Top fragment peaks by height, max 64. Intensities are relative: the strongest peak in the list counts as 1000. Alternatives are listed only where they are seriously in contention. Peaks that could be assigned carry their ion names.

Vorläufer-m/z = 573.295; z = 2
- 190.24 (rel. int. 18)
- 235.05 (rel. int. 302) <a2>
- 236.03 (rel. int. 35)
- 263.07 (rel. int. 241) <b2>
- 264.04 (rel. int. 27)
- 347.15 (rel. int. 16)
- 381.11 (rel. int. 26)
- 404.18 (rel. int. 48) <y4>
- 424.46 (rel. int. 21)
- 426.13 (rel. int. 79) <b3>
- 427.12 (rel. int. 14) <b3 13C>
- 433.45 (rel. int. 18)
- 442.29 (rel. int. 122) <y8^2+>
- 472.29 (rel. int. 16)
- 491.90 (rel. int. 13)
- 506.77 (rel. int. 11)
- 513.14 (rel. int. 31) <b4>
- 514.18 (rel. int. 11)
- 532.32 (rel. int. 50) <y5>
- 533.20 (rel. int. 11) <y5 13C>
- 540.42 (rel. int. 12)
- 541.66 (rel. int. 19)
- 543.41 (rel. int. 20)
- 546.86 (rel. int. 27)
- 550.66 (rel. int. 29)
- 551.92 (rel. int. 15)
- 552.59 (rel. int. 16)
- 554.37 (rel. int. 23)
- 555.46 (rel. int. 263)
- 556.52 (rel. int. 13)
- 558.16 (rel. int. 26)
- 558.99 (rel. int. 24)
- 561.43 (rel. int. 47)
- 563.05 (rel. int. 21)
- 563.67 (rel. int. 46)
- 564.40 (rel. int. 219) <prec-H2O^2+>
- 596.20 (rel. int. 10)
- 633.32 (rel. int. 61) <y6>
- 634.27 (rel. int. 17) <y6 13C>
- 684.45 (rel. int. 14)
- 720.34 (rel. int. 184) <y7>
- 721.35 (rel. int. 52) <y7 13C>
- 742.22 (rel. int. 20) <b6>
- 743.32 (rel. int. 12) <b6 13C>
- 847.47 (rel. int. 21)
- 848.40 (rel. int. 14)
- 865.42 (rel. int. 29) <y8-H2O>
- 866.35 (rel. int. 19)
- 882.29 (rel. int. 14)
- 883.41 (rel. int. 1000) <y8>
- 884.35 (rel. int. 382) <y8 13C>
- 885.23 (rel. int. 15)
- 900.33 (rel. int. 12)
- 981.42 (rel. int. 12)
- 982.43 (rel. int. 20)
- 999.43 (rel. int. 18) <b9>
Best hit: YVYSTQGTVK (very strong, 99%)
Modifications: none
Calculated mass: 1144.5764 Da
Cleavages seen: 6 of 9
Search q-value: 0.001
Neutral mass: 1144.575 Da
Order not shown by the fragments: Y1-V2, G7-V9

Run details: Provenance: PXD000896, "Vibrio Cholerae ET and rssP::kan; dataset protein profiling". Origin (species): Vibrio cholerae. Sample details: strain: N16961 (El Tor O1); material: culture supernatant; genotype: wild type; medium: LB broth; fraction: gel segment 10. Proteins were digested with trypsin. The instrument in this experiment was LTQ Orbitrap Velos. Fragments were measured at unit resolution, so match them within 0.5 m/z.